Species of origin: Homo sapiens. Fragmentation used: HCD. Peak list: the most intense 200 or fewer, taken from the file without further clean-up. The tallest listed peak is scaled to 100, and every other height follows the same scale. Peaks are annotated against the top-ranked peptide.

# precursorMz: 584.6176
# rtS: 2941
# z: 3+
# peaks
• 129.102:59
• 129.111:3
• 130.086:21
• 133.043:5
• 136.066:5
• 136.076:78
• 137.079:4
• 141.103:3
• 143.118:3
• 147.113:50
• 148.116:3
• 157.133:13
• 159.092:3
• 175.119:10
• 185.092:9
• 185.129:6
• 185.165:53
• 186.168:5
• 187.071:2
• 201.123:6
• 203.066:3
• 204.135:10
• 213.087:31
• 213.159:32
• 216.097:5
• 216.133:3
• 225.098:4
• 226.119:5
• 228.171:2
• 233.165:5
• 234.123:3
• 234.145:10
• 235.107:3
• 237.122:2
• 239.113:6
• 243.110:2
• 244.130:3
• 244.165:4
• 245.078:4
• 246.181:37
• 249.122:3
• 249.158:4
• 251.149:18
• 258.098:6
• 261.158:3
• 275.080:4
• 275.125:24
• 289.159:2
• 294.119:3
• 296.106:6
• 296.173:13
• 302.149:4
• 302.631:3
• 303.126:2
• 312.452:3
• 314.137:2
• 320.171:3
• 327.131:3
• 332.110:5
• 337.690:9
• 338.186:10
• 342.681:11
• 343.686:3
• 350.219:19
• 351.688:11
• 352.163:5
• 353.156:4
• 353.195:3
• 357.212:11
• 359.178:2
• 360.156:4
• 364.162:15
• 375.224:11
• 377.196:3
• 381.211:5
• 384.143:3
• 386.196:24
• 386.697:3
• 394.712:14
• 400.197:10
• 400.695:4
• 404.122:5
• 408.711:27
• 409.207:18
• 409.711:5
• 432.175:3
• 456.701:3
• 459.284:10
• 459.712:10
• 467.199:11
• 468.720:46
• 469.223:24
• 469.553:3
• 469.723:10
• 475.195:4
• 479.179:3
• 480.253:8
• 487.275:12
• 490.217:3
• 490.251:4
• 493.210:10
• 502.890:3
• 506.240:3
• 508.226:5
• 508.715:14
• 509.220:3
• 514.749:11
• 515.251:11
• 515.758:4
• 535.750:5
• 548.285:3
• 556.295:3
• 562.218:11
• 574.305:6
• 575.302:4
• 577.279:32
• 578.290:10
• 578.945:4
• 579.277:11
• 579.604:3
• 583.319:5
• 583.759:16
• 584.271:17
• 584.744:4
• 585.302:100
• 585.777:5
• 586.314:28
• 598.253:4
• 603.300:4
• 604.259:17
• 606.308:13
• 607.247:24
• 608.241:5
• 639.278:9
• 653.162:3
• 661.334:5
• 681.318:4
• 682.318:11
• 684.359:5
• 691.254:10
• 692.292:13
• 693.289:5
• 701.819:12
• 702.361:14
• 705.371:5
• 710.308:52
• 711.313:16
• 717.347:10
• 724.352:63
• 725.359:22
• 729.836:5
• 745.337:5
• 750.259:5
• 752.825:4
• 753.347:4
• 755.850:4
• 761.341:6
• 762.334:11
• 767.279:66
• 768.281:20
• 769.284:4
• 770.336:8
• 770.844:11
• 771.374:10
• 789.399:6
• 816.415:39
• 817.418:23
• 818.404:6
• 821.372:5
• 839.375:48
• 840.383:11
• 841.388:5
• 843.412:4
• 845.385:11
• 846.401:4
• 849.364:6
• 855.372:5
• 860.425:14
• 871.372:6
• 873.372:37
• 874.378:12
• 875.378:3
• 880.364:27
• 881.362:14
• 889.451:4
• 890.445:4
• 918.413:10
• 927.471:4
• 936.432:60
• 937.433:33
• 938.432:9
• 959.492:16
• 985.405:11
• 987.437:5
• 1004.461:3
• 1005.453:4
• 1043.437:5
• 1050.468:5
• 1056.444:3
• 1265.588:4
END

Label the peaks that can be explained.
- 147.113: y1 +K
- 246.181: y2 +V
- 375.224: y3 +E
- 490.251: y4 +D
- 577.279: y5 +S
- 724.352: y6 +F
- 839.375: y7 +D
- 936.432: y8 +P
- 468.720: y8 2+
- 1050.468: y9 +N
- 701.819: y12 2+ +HSQ
- 770.336: y13 2+ +H
- 213.159: b2 +VL
- 350.219: b3 +H
- 487.275: b4 +H
- 574.305: b5 +S
- 702.361: b6 +Q
- 351.688: b6 2+
- 816.415: b7 +N
- 408.711: b7 2+
- 514.749: b9 2+ +PD
- 129.102: y1-H2O
- 130.086: y1-NH3
- 228.171: y2-H2O
- 357.212: y3-H2O
- 821.372: y7-H2O
- 918.413: y8-H2O
- 459.712: y8-H2O 2+
- 761.341: y13-H2O 2+
- 556.295: b5-H2O
- 684.359: b6-H2O
- 342.681: b6-H2O 2+
- 400.197: b7-NH3 2+
- 506.240: b9-NH3 2+
- 579.277: b10-H2O 2+
- 185.165: a2
- 459.284: a4
- 578.945: precursor-NH3 3+
- 185.092: int(PD-CO)
- 203.066: int(SD)
- 213.087: int(PD)
- 216.097: int(SQ)
- 225.098: int(HS)
- 235.107: int(FS)
- 243.110: int(QN)
- 245.078: int(DE)
- 251.149: int(LH)
- 275.125: int(HH)
- 327.131: int(NPD)
- 332.110: int(SDE)
- 353.156: int(HSQ)
- 360.156: int(PDF)
- 467.199: int(HSQN)
- 479.179: int(FSDE)
- 490.217: int(HHSQ)
- 562.218: int(PDFSD)
- 691.254: int(PDFSDE)
- 148.116: y1 iso1
- 186.168: a2 iso1
- 400.695: b7-NH3 2+ iso1
- 469.223: y8 2+ iso1
- 469.723: y8 2+ iso2
- 515.251: b9 2+ iso1
- 725.359: y6 iso1
- 770.844: y13 2+ iso1
- 817.418: b7 iso1
- 840.383: y7 iso1
- 841.388: y7 iso2
- 937.433: y8 iso1
- 938.432: y8 iso2

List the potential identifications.
VLHHSQNPDFSDEVK (high)

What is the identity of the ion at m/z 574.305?
The annotation at m/z 574.305 is b5, which stands for the first 5 residues (VLHHS), charge 1+.

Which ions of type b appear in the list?
b2, b3, b4, b5, b6, b7 and b9.